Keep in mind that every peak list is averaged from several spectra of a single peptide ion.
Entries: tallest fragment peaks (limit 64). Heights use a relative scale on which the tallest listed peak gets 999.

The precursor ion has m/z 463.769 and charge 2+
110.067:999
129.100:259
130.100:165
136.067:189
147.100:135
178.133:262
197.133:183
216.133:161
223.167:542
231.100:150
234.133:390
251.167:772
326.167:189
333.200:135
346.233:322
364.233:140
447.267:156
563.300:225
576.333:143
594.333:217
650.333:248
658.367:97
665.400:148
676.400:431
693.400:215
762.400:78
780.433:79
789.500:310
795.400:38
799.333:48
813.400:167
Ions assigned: [(110.07, "a1+"), (129.10, "y1-H2O+"), (216.13, "y2-H2O+"), (231.10, "internal TE"), (333.20, "y3+"), (346.23, "b3-H2O+"), (364.23, "b3+"), (447.27, "b4-H2O+"), (563.30, "y5+"), (576.33, "b5-H2O+"), (594.33, "b5+"), (658.37, "y6-H2O+"), (665.40, "a6+"), (676.40, "y6+"), (693.40, "b6+"), (762.40, "b7-H2O+"), (780.43, "b7+"), (789.50, "y7+")]
Proposed sequence: HLLTEVSK
Conf.: confident
Other candidates: none found
Modifications: none; Molecular formula: C41H71N11O13; Theoretical neutral mass: 925.5233 Da; Matched intensity: 56%; Residues whose order the peaks leave open: T4-E5

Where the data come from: This one is from Rattus norvegicus. Fragmented using CID.